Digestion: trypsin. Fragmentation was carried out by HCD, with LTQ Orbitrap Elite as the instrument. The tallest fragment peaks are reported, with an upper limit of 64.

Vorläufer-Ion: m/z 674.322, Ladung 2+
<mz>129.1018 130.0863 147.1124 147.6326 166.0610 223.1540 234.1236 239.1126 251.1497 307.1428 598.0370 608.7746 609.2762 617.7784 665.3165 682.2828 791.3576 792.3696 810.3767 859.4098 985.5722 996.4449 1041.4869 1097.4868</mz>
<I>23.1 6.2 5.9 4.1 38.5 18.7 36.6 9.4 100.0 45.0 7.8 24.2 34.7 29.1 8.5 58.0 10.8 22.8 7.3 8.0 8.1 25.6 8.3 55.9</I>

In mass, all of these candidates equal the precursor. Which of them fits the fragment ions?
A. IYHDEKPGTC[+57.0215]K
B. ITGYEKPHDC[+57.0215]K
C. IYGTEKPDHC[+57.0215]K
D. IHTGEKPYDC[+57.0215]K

It is D, IHTGEKPYDC[+57.0215]K. How many b and y ions does each candidate match? 4 for A, 4 for B, 4 for C and 9 for D.

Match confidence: high, 99%
Peak labels: b2 at 251.1497, y5 at 682.2828, y9 at 1097.4868, y2 at 307.1428, y10-H2O++ M+1 at 609.2762, y10++ at 617.7784, y8 at 996.4449, y10-H2O++ at 608.7746, y1-H2O at 129.1018, y6-H2O at 792.3696, a2 at 223.1540, HT internal at 239.1126, prec-H2O++ at 665.3165, b9 at 1041.4869, y6 at 810.3767, y1-NH3 at 130.0863, y1 at 147.1124